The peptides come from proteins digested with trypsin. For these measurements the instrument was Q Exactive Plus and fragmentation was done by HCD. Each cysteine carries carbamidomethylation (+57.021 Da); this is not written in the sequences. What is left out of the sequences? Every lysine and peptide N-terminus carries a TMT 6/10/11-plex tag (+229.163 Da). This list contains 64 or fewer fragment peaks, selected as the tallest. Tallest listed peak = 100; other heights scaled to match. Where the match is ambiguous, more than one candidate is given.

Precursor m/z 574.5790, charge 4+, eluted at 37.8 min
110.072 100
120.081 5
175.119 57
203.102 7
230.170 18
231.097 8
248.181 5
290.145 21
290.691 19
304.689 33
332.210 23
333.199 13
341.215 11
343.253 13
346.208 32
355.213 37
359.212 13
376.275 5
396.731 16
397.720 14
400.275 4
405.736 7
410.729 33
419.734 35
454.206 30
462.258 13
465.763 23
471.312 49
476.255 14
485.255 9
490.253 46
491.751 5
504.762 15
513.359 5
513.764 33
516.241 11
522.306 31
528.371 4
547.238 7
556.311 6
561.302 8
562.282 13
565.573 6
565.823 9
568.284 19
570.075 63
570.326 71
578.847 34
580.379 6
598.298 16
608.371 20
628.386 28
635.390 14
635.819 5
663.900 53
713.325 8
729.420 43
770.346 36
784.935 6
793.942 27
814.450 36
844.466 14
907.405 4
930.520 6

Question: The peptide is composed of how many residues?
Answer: 16 amino acid residues.

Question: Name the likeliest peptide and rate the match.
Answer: LQHTEMGLLLGKPEDR (99%)

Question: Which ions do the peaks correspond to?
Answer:
| m/z | ion |
|---|---|
| 110.072 | Imm-H |
| 175.119 | y1+ |
| 203.102 | int(TE-CO) |
| 230.170 | tag ion |
| 231.097 | int(TE) |
| 290.145 | y2+ |
| 304.689 | b3++ |
| 343.253 | b1+ |
| 346.208 | b4-H2O++ |
| 355.213 | b4++ |
| 410.729 | b5-H2O++ |
| 419.734 | b5++ |
| 465.763 | y6++ |
| 471.312 | b2+ |
| 485.255 | b6++ |
| 504.762 | b7-H2O++ |
| 513.764 | b7++ |
| 516.241 | y4+ |
| 522.306 | y7++ |
| 528.371 | int(LGK) |
| 561.302 | b8-H2O++ |
| 570.075 | prec-H2O++++ |
| 570.326 | prec-NH3++++ |
| 578.847 | y8++ |
| 580.379 | a3+ |
| 608.371 | b3+ |
| 635.390 | y9++ |
| 663.900 | y10++ |
| 729.420 | y11++ |
| 784.935 | y12-H2O++ |
| 793.942 | y12++ |
| 844.466 | y13++ |
| 930.520 | y6+ |

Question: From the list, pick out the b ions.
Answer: b1, b2, b3, b4, b5, b6 and b7.

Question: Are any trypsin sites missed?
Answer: Count: 0.

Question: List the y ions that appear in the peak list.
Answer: y1, y2, y4, y6, y7, y8, y9, y10, y11, y12 and y13.

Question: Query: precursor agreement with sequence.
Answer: The expected m/z is 574.5778, making the error +2.0 ppm.